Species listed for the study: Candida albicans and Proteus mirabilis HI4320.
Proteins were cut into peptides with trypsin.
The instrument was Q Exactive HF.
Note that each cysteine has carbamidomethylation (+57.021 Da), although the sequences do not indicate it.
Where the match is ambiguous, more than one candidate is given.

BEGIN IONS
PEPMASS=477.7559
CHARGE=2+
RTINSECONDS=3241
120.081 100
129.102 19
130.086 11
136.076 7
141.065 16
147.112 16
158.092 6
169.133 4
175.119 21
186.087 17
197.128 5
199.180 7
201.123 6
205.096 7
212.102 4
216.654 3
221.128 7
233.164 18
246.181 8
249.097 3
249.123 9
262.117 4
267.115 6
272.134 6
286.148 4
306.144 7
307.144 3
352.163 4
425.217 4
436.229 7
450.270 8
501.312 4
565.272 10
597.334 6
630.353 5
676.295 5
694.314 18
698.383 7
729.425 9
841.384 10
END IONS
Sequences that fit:
- GGAATFGFVK (high, 99%)
Modifications: none | Elemental formula: C45H67N11O12 | Monoisotopic mass: 953.4971 Da | Precursor mass error: +0.2 ppm | Cleavages seen: 6 of 9 | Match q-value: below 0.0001 | From protein: Chemotaxis protein CheA (cheA, B4EYQ3) | Protein's organism: Proteus mirabilis | Measured neutral mass: 953.497 Da | Order taken from the database: G1-A3, G7-F8
Assignments: 120.081: immonium F, 129.102: y_1-H2O, 130.086: y_1-NH3, 147.112: y_1, 158.092: a_3, 186.087: b_3, 205.096: int(FG), 221.128: int(TF-CO), 246.181: y_2, 249.123: int(TF), 306.144: int(TFG), 352.163: int(FGF), 450.270: y_4, 597.334: y_5, 698.383: y_6